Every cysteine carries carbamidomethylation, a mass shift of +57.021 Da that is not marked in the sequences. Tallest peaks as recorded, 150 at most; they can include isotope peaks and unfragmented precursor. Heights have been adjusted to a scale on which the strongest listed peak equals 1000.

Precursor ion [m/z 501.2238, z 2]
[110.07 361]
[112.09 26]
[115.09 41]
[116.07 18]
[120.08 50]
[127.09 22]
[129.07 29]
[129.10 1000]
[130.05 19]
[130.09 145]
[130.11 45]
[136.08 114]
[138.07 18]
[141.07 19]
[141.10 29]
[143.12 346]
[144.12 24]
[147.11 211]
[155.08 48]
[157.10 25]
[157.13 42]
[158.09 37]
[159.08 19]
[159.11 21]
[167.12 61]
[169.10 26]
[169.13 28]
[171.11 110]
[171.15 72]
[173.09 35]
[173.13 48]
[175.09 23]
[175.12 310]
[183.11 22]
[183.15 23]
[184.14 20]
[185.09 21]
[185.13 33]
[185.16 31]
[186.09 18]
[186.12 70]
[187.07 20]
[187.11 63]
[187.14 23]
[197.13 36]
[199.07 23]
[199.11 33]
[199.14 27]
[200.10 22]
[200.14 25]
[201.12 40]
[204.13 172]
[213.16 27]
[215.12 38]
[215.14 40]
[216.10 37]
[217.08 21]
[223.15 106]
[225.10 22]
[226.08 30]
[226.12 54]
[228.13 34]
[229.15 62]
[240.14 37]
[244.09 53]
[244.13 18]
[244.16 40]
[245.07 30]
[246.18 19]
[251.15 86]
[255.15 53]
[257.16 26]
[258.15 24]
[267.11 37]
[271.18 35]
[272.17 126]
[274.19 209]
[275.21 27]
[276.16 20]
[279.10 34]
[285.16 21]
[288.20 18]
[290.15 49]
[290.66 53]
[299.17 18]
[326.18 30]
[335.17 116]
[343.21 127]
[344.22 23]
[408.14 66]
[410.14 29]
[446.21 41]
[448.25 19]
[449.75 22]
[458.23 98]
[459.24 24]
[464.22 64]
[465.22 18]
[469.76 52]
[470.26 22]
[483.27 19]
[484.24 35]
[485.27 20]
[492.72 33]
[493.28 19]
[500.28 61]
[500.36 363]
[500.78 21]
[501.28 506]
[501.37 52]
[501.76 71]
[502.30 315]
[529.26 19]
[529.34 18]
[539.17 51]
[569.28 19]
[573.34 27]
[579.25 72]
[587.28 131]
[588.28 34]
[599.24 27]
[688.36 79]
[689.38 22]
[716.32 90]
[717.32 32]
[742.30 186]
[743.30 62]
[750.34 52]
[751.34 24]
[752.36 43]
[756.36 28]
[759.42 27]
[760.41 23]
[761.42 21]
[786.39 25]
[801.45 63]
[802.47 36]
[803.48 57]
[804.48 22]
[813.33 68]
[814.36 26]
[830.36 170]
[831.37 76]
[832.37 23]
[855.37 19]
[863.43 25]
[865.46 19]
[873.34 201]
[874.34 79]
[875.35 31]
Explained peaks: y1 +K (147.11); y2 +G (204.13); y3 +M (335.17); y4 +E (464.22); y5 +D (579.25); y6 +Y (742.30); y7 +M (873.34); y1-H2O (129.10); y1-NH3 (130.09); y2-H2O (186.12); y2-NH3 (187.11); y4-H2O (446.21); imm Y (136.08); y1-H2O isotope (130.11); y4 isotope (465.22); y6 isotope (743.30); y7 isotope (874.34); y7 2nd isotope (875.35)
Candidate peptides:
1) KMYDEMGK (confidence 99%)
Modified residues: none | Precursor mass error: -2.7 ppm | Explained intensity: 27% | Bond coverage: 7 of 7 | Stretches of unproven order: none

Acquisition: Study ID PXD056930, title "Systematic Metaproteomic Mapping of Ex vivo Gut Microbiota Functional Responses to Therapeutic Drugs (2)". Protease used: trypsin. Fragmentation: HCD; instrument: Orbitrap Exploris 480.